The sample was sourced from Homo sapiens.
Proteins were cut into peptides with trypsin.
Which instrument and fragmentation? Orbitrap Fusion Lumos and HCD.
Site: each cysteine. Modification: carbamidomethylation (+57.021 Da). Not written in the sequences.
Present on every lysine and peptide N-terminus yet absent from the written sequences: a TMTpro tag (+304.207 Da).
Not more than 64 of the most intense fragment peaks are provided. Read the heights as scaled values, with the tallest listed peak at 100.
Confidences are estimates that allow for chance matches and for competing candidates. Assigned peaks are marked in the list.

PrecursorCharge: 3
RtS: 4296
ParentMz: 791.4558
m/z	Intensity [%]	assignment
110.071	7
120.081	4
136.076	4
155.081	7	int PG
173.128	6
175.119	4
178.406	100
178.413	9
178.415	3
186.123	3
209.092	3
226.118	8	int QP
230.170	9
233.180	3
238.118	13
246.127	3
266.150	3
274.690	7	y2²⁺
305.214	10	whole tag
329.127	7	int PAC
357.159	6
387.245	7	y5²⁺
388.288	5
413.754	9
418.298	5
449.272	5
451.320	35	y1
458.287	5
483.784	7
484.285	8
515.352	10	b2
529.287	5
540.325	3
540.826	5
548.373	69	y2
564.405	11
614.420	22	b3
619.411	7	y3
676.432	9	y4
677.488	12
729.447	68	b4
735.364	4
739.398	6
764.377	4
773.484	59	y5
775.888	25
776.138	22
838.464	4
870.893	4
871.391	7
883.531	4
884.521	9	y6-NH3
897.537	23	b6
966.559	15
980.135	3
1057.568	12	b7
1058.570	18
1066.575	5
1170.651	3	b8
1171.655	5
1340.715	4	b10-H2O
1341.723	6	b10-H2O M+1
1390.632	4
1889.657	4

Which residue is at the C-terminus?
Lysine, symbol K.

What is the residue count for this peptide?
The peptide is 17 residues long.

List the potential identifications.
PLVDPACITSIQPGAPK - confident, 99%

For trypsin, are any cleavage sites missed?
Missed cleavages: none.

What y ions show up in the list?
y1, y2, y3, y4 and y5.